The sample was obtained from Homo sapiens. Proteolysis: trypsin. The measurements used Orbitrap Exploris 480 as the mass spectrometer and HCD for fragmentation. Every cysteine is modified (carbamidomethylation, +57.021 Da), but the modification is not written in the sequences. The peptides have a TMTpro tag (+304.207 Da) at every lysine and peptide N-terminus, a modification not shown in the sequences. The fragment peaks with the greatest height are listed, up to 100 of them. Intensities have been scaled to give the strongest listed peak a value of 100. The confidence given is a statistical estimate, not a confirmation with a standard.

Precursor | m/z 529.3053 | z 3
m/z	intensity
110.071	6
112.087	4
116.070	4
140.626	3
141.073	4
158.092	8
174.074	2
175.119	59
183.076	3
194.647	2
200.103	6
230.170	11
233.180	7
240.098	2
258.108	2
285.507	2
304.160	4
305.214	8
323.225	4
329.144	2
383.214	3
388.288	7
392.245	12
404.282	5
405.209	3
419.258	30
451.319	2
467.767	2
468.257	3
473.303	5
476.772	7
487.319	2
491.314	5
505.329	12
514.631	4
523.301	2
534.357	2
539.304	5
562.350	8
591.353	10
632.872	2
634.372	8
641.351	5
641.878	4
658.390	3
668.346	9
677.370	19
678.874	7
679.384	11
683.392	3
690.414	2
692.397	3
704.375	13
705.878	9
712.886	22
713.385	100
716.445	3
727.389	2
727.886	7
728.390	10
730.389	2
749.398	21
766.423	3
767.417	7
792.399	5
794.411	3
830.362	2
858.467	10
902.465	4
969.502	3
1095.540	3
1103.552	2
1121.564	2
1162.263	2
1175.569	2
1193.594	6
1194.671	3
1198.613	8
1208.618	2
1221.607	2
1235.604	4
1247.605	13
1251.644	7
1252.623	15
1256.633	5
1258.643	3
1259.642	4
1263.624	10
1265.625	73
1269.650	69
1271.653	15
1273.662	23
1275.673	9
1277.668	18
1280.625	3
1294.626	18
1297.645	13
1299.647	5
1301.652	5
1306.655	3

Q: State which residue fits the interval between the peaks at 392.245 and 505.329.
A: The difference is 113.084, which corresponds to leucine or isoleucine (L/I), residue mass 113.084.

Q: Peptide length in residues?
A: The peptide is 8 residues long.

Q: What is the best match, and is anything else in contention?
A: SLEDKTER
ID confidence: 99%

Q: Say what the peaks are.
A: {"112.087": "imm. R-NH3", "158.092": "y1-NH3", "175.119": "y1", "304.160": "y2", "305.214": "intact tag", "392.245": "b1", "405.209": "y3", "419.258": "y4++", "467.767": "y5-H2O++", "468.257": "y5-NH3++", "476.772": "y5++", "487.319": "b2-H2O", "505.329": "b2", "523.301": "p-H2O+++", "591.353": "b5++", "632.872": "b6-H2O++", "634.372": "b3", "641.878": "b6++", "749.398": "b4", "1194.671": "y7"}

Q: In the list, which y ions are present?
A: y1, y2, y3, y4, y5 and y7.

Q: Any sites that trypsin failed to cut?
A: After K5; 1 in total.